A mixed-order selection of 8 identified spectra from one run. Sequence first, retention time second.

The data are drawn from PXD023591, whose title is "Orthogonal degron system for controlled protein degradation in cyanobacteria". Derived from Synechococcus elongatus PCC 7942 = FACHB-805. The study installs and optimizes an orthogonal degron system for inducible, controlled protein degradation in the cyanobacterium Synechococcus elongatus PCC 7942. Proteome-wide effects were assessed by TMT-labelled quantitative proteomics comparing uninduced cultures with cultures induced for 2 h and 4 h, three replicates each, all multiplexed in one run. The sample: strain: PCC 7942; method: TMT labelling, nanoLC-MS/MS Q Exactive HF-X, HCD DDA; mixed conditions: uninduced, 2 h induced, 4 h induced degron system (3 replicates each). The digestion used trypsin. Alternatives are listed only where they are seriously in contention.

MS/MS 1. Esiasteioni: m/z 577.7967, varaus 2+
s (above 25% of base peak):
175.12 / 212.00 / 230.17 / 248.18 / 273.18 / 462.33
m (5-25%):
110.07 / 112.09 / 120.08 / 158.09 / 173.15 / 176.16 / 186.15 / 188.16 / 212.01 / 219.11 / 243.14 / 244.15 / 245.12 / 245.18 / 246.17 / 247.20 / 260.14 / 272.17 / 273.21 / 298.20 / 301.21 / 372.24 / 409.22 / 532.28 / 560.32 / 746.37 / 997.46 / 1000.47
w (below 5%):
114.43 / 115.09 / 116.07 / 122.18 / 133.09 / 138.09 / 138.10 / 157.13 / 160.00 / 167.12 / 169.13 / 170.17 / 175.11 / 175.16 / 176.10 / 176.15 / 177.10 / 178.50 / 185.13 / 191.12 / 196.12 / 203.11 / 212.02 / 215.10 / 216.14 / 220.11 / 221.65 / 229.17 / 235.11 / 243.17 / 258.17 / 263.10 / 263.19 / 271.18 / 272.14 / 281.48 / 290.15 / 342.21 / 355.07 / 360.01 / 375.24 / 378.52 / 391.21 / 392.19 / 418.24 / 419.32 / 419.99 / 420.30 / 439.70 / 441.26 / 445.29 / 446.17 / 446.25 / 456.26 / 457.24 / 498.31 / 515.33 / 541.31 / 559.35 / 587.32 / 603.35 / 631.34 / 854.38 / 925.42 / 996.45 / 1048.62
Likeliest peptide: [TMT6plex]-AAC[Carbamidomethyl]VDFSR
Est. probability: 0.99
Peaks accounted for: 112.09 [imm R-NH3], 120.08 [imm F], 158.09 [y1-NH3+], 175.12 [y1+], 230.17 [intact tag], 245.12 [y2-NH3+], 273.21 [a1+], 301.21 [b1+], 372.24 [b2+], 391.21 [y3-H2O+], 392.19 [y3-NH3+], 409.22 [y3+], 532.28 [b3+], 603.35 [a4+], 631.34 [b4+], 746.37 [b5+], 854.38 [y7+]
tR = 33.0 min

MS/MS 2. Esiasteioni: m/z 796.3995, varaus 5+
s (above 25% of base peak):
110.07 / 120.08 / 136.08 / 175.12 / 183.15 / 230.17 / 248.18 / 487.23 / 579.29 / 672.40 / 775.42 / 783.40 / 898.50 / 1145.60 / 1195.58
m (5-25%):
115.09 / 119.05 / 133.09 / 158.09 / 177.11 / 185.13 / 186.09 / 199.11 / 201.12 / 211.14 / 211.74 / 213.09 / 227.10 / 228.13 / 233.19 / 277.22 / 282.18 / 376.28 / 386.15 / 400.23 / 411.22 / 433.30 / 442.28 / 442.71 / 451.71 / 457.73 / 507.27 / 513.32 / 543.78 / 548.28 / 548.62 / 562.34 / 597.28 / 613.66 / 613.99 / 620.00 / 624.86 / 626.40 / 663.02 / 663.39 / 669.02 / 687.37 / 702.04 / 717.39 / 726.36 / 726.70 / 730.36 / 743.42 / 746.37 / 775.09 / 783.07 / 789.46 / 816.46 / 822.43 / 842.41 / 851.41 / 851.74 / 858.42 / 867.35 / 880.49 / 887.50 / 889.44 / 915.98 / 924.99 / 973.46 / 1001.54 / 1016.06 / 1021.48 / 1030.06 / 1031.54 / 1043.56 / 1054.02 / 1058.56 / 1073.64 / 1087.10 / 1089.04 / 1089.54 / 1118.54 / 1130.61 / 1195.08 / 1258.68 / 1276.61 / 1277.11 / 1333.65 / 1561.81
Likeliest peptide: [TMT6plex]-DHDFTGAIAVLDGLGHEEEPC[Carbamidomethyl]QVISGPDYLAPAVR
Est. probability: 0.99
Peaks accounted for: 110.07 [imm H], 120.08 [imm F], 136.08 [imm Y], 158.09 [y1-NH3+], 175.12 [y1+], 228.13 [int(GLG)], 230.17 [intact tag], 282.18 [int(LAP)], 386.15 [int(PC[Carbamidomethyl]Q)], 442.28 [y4+], 442.71 [b6-H2O++], 451.71 [b6++], 487.23 [b7++], 513.32 [y5+], 543.78 [b8++], 579.29 [b9++], 597.28 [b3+], 626.40 [y6+], 789.46 [y7+], 973.46 [b7+], 1001.54 [y9+], 1054.02 [b18++], 1058.56 [y10+], 1118.54 [b19++], 1145.60 [y11+], 1258.68 [y12+]
tR = 87.1 min

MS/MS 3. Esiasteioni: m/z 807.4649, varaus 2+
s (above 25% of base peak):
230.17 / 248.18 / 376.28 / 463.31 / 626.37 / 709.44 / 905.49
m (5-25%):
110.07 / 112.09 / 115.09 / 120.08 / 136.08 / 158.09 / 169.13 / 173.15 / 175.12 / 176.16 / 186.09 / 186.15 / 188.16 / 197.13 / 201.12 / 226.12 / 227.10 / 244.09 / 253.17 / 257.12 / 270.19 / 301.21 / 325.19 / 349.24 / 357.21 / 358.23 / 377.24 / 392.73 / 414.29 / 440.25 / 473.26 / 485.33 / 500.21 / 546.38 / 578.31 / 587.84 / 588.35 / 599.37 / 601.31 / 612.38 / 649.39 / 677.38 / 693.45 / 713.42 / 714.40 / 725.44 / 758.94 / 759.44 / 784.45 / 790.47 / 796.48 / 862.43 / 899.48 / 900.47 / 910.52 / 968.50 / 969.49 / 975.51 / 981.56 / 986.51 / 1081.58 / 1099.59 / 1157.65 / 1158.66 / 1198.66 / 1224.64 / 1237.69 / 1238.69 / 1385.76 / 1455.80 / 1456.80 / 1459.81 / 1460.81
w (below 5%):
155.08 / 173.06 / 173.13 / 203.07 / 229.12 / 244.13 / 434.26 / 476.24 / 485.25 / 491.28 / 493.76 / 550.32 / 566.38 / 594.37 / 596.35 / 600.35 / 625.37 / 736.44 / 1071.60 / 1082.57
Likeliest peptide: [TMT6plex]-FGGSVIDIRPVQP
Est. probability: 0.99
Peaks accounted for: 112.09 [imm R-NH3], 120.08 [imm F], 226.12 [y2-H2O+], 227.10 [y2-NH3+], 230.17 [intact tag], 244.13 [y2+], 325.19 [y3-H2O+], 349.24 [a1+], 357.21 [int(GSVI)], 377.24 [b1+], 434.26 [b2+], 440.25 [y4+], 491.28 [b3+], 550.32 [a4+], 578.31 [b4+], 587.84 [b9++], 588.35 [b9++ M+1], 596.35 [y5+], 649.39 [a5+], 677.38 [b5+], 709.44 [y6+], 790.47 [b6+], 905.49 [b7+], 1157.65 [b9-NH3+], 1158.66 [b9-NH3+ M+1], 1237.69 [y12+], 1238.69 [y12+ M+1]
tR = 70.0 min

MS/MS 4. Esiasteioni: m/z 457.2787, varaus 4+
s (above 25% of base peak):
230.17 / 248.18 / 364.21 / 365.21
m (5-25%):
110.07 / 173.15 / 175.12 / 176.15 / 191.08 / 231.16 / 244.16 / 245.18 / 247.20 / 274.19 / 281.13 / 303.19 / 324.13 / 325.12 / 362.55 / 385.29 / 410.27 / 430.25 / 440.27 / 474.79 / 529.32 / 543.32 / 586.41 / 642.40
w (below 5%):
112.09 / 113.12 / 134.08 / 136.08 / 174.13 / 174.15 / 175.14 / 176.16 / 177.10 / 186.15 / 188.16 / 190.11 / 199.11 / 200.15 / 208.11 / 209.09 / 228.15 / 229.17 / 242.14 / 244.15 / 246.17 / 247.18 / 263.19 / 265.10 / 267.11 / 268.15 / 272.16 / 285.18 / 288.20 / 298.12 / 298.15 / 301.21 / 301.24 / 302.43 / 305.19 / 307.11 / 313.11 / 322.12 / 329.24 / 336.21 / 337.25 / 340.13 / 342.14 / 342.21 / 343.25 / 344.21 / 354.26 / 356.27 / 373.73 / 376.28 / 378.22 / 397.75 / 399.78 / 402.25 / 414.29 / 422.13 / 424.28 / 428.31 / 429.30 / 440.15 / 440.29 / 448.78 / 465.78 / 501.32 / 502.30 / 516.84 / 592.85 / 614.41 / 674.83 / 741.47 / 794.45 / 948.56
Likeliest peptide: [TMT6plex]-AEVLVHESLSK[TMT6plex]R
Est. probability: 0.99
Peaks accounted for: 110.07 [imm H], 112.09 [imm R-NH3], 175.12 [y1+], 230.17 [intact tag], 301.21 [b1+], 362.55 [y7+++], 402.25 [a2+], 410.27 [y5++], 430.25 [b2+], 465.78 [y6-H2O++], 474.79 [y6++], 501.32 [a3+], 529.32 [b3+], 543.32 [y7++], 592.85 [y8++], 614.41 [a4+], 642.40 [b4+], 741.47 [b5+], 948.56 [y6+]
tR = 36.7 min

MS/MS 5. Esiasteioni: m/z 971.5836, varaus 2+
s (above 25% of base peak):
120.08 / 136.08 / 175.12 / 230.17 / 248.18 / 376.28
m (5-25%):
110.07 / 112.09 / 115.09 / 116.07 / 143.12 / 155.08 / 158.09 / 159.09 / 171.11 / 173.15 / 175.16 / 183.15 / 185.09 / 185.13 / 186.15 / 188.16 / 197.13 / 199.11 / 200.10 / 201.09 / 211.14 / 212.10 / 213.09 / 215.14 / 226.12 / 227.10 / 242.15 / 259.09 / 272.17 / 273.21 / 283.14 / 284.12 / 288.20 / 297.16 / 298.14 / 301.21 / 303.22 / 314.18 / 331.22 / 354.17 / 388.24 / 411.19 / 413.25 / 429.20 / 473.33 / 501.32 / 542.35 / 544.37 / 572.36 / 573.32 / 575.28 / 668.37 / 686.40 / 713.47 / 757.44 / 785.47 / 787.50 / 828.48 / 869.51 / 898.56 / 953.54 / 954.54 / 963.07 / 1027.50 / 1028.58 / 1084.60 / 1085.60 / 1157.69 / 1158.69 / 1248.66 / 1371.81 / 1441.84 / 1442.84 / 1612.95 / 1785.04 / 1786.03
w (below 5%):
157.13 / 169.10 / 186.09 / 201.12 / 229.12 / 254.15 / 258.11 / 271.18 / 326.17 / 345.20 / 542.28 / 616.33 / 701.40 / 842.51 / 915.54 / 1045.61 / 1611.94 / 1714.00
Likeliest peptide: [TMT6plex]-TGLANVLQETTLALLR
Est. probability: 0.99
Peaks accounted for: 112.09 [imm R-NH3], 158.09 [y1-NH3+], 175.12 [y1+], 230.17 [intact tag], 242.15 [int(GLA)], 271.18 [y2-NH3+], 288.20 [y2+], 303.22 [a1+], 331.22 [b1+], 388.24 [b2+], 473.33 [a3+], 501.32 [b3+], 544.37 [a4+], 572.36 [b4+], 686.40 [b5+], 785.47 [b6+], 787.50 [y7+], 898.56 [b7+], 963.07 [p-NH3++], 1157.69 [y10+], 1158.69 [y10+ M+1], 1441.84 [y13+], 1442.84 [y13+ M+1], 1611.94 [y15+], 1612.95 [y15+ M+1]
tR = 100.1 min

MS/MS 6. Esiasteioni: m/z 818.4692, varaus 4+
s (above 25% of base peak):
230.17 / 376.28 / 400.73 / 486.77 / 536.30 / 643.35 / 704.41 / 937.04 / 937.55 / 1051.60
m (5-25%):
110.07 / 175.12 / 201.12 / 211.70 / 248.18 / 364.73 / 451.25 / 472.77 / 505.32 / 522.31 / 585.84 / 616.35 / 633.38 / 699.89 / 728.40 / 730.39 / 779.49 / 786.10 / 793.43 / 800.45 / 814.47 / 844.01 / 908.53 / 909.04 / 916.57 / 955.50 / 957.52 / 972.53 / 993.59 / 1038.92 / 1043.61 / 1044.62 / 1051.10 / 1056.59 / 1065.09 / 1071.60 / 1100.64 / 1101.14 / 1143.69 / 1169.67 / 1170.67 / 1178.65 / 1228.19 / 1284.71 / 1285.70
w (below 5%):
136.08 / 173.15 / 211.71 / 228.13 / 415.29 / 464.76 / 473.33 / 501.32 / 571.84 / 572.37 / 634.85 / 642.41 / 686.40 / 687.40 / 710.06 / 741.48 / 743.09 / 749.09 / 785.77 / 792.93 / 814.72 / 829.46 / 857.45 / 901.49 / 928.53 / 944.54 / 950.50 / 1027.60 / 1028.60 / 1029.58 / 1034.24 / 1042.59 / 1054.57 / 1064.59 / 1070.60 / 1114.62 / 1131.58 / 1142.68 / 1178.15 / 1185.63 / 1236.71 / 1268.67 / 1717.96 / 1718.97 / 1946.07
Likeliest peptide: [TMT6plex]-LREGDTAVVDIGEEGK[TMT6plex]VQVLAQEK[TMT6plex]
Est. probability: 0.99
Peaks accounted for: 228.13 [int(VQ)], 230.17 [intact tag], 376.28 [y1+], 400.73 [b5++], 415.29 [int(GK[TMT6plex])], 451.25 [b6++], 486.77 [b7++], 505.32 [y2+], 536.30 [b8++], 585.84 [b9++], 616.35 [y3-NH3+], 633.38 [y3+], 642.41 [int(GK[TMT6plex]VQ)], 643.35 [b10++], 686.40 [y4-H2O+], 699.89 [b11++], 704.41 [y4+], 710.06 [b16+++], 728.40 [b12++], 743.09 [b17+++], 779.49 [y10++], 785.77 [b18+++], 786.10 [b18+++ M+1], 792.93 [b13++], 793.43 [b13++ M+1], 800.45 [b5+], 844.01 [y11++], 857.45 [b14++], 901.49 [b6+], 908.53 [y12++], 909.04 [y12++ M+1], 916.57 [y6+], 928.53 [y13-NH3++], 937.04 [y13++], 937.55 [y13++ M+1], 944.54 [a7+], 955.50 [b7-NH3+], 972.53 [b7+], 993.59 [y14++], 1027.60 [y7-NH3+], 1028.60 [y7-NH3+ M+1], 1042.59 [y15-NH3++], 1043.61 [a8+], 1044.62 [y7+], 1051.10 [y15++], 1051.60 [y15++ M+1], 1054.57 [b8-NH3+], 1064.59 [b16++], 1065.09 [b16++ M+1], 1071.60 [b8+], 1100.64 [y16++], 1101.14 [y16++ M+1], 1142.68 [a9+], 1143.69 [y8+], 1170.67 [b9+], 1178.15 [b18++], 1178.65 [b18++ M+1], 1268.67 [b10-NH3+], 1284.71 [y20-H2O++], 1285.70 [b10+]
tR = 63.2 min

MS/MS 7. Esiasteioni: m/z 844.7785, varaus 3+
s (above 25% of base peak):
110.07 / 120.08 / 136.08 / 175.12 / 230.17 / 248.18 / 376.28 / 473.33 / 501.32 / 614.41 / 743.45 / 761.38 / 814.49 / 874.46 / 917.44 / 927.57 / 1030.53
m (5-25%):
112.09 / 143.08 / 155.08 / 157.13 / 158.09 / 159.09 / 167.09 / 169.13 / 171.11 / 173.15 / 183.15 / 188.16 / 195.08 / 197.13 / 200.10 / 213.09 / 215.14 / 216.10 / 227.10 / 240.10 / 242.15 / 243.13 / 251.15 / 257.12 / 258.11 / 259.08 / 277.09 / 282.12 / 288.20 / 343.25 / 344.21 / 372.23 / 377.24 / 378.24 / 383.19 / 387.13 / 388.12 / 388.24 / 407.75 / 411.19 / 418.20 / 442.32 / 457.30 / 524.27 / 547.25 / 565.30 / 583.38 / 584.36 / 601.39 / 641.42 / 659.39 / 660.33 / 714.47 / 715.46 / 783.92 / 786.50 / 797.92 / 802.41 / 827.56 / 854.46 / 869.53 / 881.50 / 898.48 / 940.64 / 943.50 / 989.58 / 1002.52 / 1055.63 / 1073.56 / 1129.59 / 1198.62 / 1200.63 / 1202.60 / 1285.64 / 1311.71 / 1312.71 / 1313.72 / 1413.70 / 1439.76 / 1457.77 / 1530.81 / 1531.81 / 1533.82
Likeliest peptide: [TMT6plex]-TGILEALQQM[Oxidation]EAQITLENER
Est. probability: 0.99
Peaks accounted for: 112.09 [imm R-NH3], 158.09 [y1-NH3+], 175.12 [y1+], 230.17 [intact tag], 388.24 [b2+], 418.20 [y3+], 473.33 [a3+], 501.32 [b3+], 547.25 [y4+], 614.41 [b4+], 660.33 [y5+], 715.46 [a5+], 743.45 [b5+], 761.38 [y6+], 786.50 [a6+], 814.49 [b6+], 874.46 [y7+], 927.57 [b7+], 1002.52 [y8+], 1055.63 [b8+], 1073.56 [y9+], 1202.60 [y10+], 1285.64 [y11-CH4SO+], 1312.71 [b10-H2O+], 1413.70 [y12-CH4SO+], 1530.81 [b12+]
Probable co-eluting peptide: [TMT6plex]-NLTEDDLVAISGHILLQPK[TMT6plex] (3+), giving 376.28 [y1+], 457.30 [b2+], 601.39 [y3+], 714.47 [y4+], 802.41 [b5+], 827.56 [y5+], 917.44 [b6+], 940.64 [y6+], 1030.53 [b7+], 1129.59 [b8+], 1200.63 [b9+], 1313.72 [b10+], 1457.77 [b12+]
tR = 86.3 min

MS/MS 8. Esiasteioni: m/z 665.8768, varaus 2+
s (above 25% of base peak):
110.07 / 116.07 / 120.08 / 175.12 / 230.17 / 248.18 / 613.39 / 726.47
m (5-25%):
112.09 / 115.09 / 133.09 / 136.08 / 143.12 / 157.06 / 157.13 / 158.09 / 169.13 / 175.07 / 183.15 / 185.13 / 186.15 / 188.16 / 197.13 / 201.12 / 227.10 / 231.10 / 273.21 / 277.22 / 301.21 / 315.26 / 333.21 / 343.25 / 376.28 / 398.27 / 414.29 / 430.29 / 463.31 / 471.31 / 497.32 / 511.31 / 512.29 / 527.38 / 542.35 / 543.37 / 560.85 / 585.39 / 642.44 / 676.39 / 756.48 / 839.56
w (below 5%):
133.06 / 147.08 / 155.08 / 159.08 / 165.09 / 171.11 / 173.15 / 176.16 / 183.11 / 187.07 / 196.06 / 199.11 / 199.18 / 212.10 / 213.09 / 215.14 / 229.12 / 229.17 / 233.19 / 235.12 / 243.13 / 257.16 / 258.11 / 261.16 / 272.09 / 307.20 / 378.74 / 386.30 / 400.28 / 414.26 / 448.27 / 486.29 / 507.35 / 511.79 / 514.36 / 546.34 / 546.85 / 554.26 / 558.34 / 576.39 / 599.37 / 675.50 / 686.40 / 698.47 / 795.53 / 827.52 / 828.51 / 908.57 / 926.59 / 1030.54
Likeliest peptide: [TMT6plex]-LQAALLSSSDP
Est. probability: 0.99
Peaks accounted for: 116.07 [y1+], 213.09 [y2-H2O+], 230.17 [intact tag], 231.10 [y2+], 315.26 [a1+], 343.25 [b1+], 471.31 [b2+], 514.36 [a3+], 542.35 [b3+], 585.39 [a4+], 613.39 [b4+], 698.47 [a5+], 726.47 [b5+], 839.56 [b6+], 908.57 [b7-H2O+], 926.59 [b7+]
Probable co-eluting peptide: [TMT6plex]-GQALSASADIDYLSK[TMT6plex] (3+), giving 376.28 [y1+], 463.31 [y2+], 486.29 [b3+], 576.39 [y3+], 599.37 [b4+], 686.40 [b5+], 1030.54 [b9+]
tR = 73.4 min